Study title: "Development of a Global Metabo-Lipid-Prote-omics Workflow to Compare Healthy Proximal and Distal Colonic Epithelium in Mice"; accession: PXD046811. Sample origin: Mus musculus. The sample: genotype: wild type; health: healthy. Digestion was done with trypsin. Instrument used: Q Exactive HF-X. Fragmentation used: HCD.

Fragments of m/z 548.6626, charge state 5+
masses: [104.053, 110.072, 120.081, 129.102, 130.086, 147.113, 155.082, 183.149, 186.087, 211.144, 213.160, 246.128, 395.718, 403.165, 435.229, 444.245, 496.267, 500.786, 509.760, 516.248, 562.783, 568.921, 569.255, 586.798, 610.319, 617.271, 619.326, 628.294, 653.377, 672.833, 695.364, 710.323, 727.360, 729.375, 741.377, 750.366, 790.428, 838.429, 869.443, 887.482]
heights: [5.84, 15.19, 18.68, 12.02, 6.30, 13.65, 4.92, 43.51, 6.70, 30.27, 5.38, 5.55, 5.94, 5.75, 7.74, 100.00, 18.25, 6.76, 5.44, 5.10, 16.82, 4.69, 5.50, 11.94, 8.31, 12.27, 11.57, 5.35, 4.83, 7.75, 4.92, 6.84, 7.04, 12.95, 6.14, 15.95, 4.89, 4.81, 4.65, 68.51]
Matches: {"QTAHFLLHSPGMSVC(+57.02)WHPEETFK": "tentative, 60%"}
Explained peaks: 120.081 = imm. F, 750.366 = y6, 110.072 = imm. H, 147.113 = y1, 617.271 = y9^2, 129.102 = y1-18, 586.798 = b11-17^2, 710.323 = y11^2, 130.086 = y1-17, 104.053 = imm. M, 569.255 = y14^3 iso1, 509.760 = b9-17^2, 568.921 = y14^3